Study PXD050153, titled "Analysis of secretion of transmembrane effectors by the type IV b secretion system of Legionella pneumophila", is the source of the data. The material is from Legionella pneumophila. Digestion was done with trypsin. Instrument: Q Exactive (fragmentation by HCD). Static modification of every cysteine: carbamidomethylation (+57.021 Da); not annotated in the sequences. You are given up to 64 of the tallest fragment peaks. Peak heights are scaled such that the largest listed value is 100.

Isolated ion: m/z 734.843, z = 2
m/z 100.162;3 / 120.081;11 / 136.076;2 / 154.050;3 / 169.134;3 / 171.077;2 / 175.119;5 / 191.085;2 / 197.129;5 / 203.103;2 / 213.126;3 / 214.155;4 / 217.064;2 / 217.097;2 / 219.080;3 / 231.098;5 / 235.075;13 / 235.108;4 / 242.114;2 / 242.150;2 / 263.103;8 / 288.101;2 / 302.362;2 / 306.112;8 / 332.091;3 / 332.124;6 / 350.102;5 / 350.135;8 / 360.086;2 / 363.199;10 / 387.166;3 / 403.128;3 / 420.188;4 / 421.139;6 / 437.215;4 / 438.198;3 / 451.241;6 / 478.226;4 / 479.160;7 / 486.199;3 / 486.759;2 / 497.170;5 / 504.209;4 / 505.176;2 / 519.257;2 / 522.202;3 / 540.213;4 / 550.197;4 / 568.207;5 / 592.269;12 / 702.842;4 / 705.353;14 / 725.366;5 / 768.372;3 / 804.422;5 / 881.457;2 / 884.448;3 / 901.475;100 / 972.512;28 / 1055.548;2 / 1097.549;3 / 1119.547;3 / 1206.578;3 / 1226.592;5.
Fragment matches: y1+ (175.119) | y3+ (363.199) | y4+ (478.226) | y5+ (592.269) | y6+ (705.353) | y7+ (804.422) | y8+ (901.475) | y8++ (451.241) | y9+ (972.512) | y9++ (486.759) | y10+ (1119.547) | y11+ (1206.578) | b2+ (263.103) | b3+ (350.135) | b4+ (497.170) | b5+ (568.207) | y8-NH3+ (884.448) | y10-CH4SO+ (1055.548) | b3-H2O+ (332.124) | b4-H2O+ (479.160) | b5-CH4SO+ (504.209) | b5-H2O+ (550.197) | a2+ (235.108) | a5+ (540.213) | precursor-CH4SO++ (702.842) | int(PV-CO) (169.134) | int(M[+15.9949]A-CO) (191.085) | int(PV) (197.129) | int(SM[+15.9949]-H2O) (217.064) | int(M[+15.9949]A) (219.080) | int(SM[+15.9949]) (235.075) | int(SM[+15.9949]A-H2O) (288.101) | int(SM[+15.9949]A) (306.112) | int(DSM[+15.9949]-H2O) (332.091) | int(DSM[+15.9949]) (350.102) | int(DSM[+15.9949]A) (421.139) | immonium F (120.081)
Suggested sequence: FDSM[+15.9949]APVLNDSTR
Conf.: almost certain, 99%
Mods: oxidation on M4; Formula: C61H97N17O23S; Calculated mass: 1467.6664 Da; Backbone bonds with an ion: 10 of 12; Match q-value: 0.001; Neutral mass: 1467.671 Da; Order not shown by the fragments: F1-D2, S11-T12